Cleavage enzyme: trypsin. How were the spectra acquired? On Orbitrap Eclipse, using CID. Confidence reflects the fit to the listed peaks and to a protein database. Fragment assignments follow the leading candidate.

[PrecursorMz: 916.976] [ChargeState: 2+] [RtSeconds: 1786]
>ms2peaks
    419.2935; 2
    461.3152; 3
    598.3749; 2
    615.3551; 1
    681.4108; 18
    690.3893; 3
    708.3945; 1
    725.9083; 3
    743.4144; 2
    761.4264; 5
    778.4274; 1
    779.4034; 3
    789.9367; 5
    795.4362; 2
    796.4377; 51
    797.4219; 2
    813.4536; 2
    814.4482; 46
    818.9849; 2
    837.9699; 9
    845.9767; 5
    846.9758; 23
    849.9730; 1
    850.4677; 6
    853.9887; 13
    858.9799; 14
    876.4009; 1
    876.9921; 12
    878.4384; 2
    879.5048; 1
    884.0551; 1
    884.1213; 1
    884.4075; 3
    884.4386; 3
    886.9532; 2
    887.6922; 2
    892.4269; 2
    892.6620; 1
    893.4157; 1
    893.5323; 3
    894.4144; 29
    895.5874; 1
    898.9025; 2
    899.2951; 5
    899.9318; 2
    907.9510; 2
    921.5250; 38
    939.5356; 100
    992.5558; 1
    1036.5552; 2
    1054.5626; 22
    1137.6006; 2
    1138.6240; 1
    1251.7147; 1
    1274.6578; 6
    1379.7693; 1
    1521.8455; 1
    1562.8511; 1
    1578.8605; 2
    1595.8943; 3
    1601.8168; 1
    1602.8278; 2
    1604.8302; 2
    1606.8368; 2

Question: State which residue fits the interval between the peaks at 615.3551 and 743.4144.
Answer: The residue mass of glutamine (Q) is 128.0586, which matches the gap of 128.0593.

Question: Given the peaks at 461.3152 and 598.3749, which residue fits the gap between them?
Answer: Gap of 137.0597 observed, consistent with residue mass 137.0589 for histidine (H).

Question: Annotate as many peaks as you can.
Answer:
y6 615.3551
y7 743.4144
y9 939.5356
y10 1054.5626
b1 461.3152
b2 598.3749
b4 894.4144
b11 1601.8168
y10-H2O 1036.5552
y11-H3PO4 1137.6006
y12-H3PO4 1274.6578
b3-H3PO4 681.4108
b4-H3PO4 796.4377
b4-H2O 876.4009
b6-H3PO4 992.5558
b11 isotope 1602.8278

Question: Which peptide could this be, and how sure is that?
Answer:
- [TMTpro]-RHT[Phospho]DPVQLQAAGR - 99%

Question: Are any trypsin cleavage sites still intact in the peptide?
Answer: Yes, 1; the enzyme did not cut after R1.

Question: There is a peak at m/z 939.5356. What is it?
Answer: At m/z 939.5356 the ion is y9, which denotes the last 9 residues (PVQLQAAGR), charge 1+.

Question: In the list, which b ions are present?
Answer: b1, b2, b4 and b11.

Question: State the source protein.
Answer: GRB2-related adaptor protein 2 (Grap2, O89100), residues 252 to 264.